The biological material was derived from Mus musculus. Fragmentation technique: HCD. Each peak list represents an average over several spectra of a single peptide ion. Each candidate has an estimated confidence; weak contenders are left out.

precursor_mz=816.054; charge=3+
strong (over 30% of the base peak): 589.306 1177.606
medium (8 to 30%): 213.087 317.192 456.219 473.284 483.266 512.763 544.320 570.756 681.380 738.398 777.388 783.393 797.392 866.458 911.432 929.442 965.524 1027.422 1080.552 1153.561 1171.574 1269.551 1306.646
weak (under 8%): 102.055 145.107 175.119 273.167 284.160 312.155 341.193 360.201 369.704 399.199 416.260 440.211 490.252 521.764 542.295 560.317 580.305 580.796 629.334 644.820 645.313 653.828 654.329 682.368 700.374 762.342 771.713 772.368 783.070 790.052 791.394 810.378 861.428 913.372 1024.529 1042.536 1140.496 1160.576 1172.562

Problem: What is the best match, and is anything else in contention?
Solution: {"[+144.1021]-QSLSS[+79.9663]ADNLEPDVQGHQVAAR": 0.90, "[+144.1021]-QSLS[+79.9663]SADNLEPDVQGHQVAAR": 0.05}
Too few site-determining ions to place the modification firmly.

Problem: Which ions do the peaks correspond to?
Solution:
102.055 → immonium E
145.107 → cleaved tag
175.119 → y1
213.087 → PD internal
273.167 → b1
312.155 → PDV internal
317.192 → y3
341.193 → y6^2
360.201 → b2
369.704 → y7^2
416.260 → y4
440.211 → PDVQ internal
473.284 → b3
483.266 → y9^2
544.320 → y5
560.317 → b4
580.305 → y11-H2O^2
580.796 → y11-NH3^2
589.306 → y11^2
629.334 → b5-H3PO4
644.820 → y12-H2O^2
645.313 → y12-NH3^2
653.828 → y12^2
654.329 → y12^2 M+1
681.380 → y6
700.374 → b6-H3PO4
738.398 → y7
783.393 → parent-H3PO4^3
810.378 → parent-NH3^3
866.458 → y8
913.372 → b7
929.442 → b8-H3PO4
965.524 → y9
1027.422 → b8
1042.536 → b9-H3PO4
1080.552 → y10
1140.496 → b9
1160.576 → y11-NH3
1171.574 → b10-H3PO4
1172.562 → b10-H3PO4 M+1
1177.606 → y11
1269.551 → b10
1306.646 → y12

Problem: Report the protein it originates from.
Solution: Brefeldin A-inhibited guanine nucleotide-exchange protein 2 (Arfgef2, A2A5R2), residues 352 to 372.

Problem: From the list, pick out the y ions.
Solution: y1, y3, y4, y5, y6, y7, y8, y9, y10, y11 and y12.

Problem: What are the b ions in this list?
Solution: b1, b2, b3, b4, b7, b8, b9 and b10.